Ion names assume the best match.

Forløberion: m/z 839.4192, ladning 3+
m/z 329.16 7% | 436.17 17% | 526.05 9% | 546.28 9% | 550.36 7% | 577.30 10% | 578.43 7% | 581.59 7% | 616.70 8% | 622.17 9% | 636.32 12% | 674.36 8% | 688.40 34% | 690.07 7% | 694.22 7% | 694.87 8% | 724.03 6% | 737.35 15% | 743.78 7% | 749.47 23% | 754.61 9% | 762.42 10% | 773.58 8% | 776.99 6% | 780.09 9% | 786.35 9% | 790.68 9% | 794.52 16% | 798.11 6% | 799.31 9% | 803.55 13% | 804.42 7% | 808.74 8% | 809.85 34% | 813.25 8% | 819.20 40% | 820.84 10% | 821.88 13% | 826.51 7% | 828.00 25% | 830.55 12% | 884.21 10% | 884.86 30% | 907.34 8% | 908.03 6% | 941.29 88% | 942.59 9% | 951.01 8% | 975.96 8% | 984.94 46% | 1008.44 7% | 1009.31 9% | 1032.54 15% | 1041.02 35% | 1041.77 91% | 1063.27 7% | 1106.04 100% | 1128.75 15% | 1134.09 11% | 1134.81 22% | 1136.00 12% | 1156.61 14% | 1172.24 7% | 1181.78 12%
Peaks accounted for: 1106.04 (b16^2+), 941.29 (b13^2+), 984.94 (b14^2+), 819.20 (b11^2+), 1041.02 (b15^2+), 884.86 (b12^2+), 749.47 (y7), 436.17 (y4), 636.32 (y6), 1134.09 (b17^2+), 820.84 (y13^2+), 1009.31 (y9), 754.61 (b10^2+), 690.07 (b9^2+), 776.99 (y12^2+)
Peptide: [+229.1629]-EVNFGTSGK[+229.1629]EEMLSIEGC[+57.0215]A
How sure: 99%
Matched intensity: 42% | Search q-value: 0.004 | Specificity: one end was not made by the enzyme | Order not shown by the fragments: E1-T6, G8-K9, C18-A19

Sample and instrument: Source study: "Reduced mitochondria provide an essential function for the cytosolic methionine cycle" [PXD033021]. The sample is from Paratrimastix pyriformis. Experimental condition: material: cells; tmt channels: differential centrifugation subcellular fractions (LOPIT). Peptides were produced with trypsin as the protease. Instrument = Orbitrap Fusion; fragmentation = CID. Fragments were measured at unit resolution, so match them within 0.5 m/z.